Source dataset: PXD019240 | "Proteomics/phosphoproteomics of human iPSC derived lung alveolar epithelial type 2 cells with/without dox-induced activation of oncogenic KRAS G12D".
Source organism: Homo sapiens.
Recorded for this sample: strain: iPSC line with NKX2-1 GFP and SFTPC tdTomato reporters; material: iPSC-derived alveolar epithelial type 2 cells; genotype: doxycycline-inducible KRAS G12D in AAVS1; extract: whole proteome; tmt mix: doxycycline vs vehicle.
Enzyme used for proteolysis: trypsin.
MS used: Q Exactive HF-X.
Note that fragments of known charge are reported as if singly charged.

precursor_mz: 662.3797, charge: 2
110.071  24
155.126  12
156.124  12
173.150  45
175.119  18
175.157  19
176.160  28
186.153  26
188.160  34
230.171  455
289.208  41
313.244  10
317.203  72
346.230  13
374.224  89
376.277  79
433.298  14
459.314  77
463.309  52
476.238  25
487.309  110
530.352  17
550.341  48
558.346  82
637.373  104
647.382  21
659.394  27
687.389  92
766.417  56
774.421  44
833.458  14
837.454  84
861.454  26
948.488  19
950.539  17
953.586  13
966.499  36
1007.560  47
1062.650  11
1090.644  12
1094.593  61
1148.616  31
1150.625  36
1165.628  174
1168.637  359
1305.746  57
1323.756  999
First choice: (tmt)-SGLAESSSK(tmt) [confident]
Mass error: +0.1 ppm; Explained intensity: 71%; Cleavages seen: 8 of 8; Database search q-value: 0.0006; Neutral mass: 1322.745 Da; Residues whose order the peaks leave open: none
Labelled peaks:
- intact tag, 230.171
- a1, 289.208
- b1, 317.203
- a2, 346.230
- b2, 374.224
- y1, 376.277
- a3, 459.314
- y2, 463.309
- b3, 487.309
- a4, 530.352
- y3, 550.341
- b4, 558.346
- y4, 637.373
- a5, 659.394
- b5, 687.389
- y5, 766.417
- b6, 774.421
- a7, 833.458
- y6, 837.454
- b7, 861.454
- b8, 948.488
- y7, 950.539
- y8, 1007.560
- precursor, 1323.756